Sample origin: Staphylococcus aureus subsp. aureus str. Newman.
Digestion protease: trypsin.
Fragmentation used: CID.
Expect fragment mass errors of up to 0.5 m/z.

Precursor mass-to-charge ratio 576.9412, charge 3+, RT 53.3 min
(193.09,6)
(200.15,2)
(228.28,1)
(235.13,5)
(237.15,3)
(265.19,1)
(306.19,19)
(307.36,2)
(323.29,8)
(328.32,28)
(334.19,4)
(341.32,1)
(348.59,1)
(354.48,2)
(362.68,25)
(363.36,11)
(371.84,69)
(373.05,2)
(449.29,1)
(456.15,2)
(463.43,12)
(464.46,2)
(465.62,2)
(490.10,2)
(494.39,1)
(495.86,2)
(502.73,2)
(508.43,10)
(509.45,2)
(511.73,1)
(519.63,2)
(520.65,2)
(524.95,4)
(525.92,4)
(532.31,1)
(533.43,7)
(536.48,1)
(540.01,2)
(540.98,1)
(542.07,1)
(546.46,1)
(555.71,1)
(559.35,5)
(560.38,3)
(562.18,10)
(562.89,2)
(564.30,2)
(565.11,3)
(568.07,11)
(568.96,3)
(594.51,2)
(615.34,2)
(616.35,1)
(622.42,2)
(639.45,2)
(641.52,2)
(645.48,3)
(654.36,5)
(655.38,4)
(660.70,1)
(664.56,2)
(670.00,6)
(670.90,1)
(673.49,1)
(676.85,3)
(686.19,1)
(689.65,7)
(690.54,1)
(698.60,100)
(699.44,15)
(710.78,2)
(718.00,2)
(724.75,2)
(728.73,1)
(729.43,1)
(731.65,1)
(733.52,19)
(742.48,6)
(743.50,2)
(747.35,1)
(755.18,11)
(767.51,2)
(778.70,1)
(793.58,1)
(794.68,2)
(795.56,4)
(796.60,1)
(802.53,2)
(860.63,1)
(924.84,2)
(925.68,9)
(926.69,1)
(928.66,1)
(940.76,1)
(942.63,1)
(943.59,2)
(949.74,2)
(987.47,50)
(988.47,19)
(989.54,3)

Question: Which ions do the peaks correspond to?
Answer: 508.43 is y4, 645.48 is y5, 323.29 is y5(2+), 742.48 is y6, 371.84 is y6(2+), 533.43 is y9(2+), 641.52 is y11(2+), 670.00 is y12(2+), 698.60 is y13(2+), 755.18 is y14(2+), 334.19 is b2, 664.56 is b6, 987.47 is b9, 193.09 is a1, 306.19 is a2, 363.36 is a3, 509.45 is y4 M+1, 743.50 is y6 M+1, 988.47 is b9 M+1

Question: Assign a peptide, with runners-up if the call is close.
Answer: [Carbamidomethyl]-YLGGTDHADPHGYLR 85%; else other 15%

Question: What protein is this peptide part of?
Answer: Bifunctional autolysin (atl, P0C5Z8), residues 375 to 389; number of other genes with the same peptide: 17.

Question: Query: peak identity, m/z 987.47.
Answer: The ion at m/z 987.47 is b9, corresponding to the first 9 residues (YLGGTDHAD), charge 1+.

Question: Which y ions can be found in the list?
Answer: y4, y5, y6, y9, y11, y12, y13 and y14.

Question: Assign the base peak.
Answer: That peak, m/z 698.60, is y13(2+): the last 13 residues (GGTDHADPHGYLR), charge 2+.